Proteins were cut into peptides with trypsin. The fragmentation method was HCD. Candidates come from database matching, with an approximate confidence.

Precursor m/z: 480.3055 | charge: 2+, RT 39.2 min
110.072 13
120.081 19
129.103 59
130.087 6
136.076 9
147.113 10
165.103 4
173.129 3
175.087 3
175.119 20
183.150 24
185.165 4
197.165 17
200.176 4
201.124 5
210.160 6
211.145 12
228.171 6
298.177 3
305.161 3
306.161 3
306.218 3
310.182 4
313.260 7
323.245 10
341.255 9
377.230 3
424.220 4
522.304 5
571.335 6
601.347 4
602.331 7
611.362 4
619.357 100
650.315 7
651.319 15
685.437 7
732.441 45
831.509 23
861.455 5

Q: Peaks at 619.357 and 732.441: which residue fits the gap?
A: Gap of 113.084 observed, consistent with residue mass 113.084 for leucine or isoleucine (L/I).

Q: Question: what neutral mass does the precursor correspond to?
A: Taking the proton mass 1.00728 off the m/z and then multiplying by 2 gives 958.596 Da.

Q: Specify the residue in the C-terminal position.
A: That is arginine (R).

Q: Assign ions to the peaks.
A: 619.357 y5 | 732.441 y6 | 831.509 y7 | 175.119 y1 | 120.081 immonium F | 211.145 b2-NH3 | 323.245 b3-H2O | 341.255 b3 | 602.331 y5-NH3 | 313.260 a3 | 228.171 b2 | 210.160 b2-H2O | 522.304 y4 | 201.124 internal-SL | 310.182 y5^2 | 200.176 a2 | 601.347 y5-H2O | 298.177 internal-IPS | 305.161 y2-NH3 | 173.129 internal-SL-CO

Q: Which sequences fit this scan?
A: KVIPSLFR (high, 99%)

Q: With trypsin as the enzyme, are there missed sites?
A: 1, located after K1.

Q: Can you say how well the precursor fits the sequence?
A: Theory gives m/z 480.3055; the error is then +0.1 ppm.

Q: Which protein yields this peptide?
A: Inactive ubiquitin thioesterase OTULINL (OTULINL, Q9NUU6, Homo sapiens), residues 262 to 269.